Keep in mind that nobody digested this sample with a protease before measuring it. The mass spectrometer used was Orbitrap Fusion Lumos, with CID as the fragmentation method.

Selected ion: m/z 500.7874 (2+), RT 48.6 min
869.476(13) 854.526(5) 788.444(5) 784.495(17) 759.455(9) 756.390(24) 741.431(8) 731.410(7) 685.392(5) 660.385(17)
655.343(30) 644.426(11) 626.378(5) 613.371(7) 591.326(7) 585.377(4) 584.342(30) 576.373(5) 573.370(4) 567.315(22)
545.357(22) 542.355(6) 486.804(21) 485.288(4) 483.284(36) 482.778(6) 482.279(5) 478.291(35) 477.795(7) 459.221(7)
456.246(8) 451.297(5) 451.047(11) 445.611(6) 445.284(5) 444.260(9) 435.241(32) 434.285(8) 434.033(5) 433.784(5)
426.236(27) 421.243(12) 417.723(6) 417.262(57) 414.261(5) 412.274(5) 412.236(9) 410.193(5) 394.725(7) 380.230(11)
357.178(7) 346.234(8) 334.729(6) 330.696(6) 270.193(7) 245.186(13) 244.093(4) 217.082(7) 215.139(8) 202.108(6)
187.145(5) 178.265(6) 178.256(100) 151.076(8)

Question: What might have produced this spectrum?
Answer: SEKNPVTLL
Match confidence: very high
Other possibilities: none

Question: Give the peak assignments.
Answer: [(245.186, "y2"), (346.234, "y3"), (542.355, "y5"), (784.495, "y7"), (217.082, "b2"), (459.221, "b4"), (655.343, "b6"), (756.390, "b7"), (869.476, "b8"), (435.241, "b8++"), (426.236, "b8-H2O++")]

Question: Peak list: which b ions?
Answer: b2, b4, b6, b7 and b8.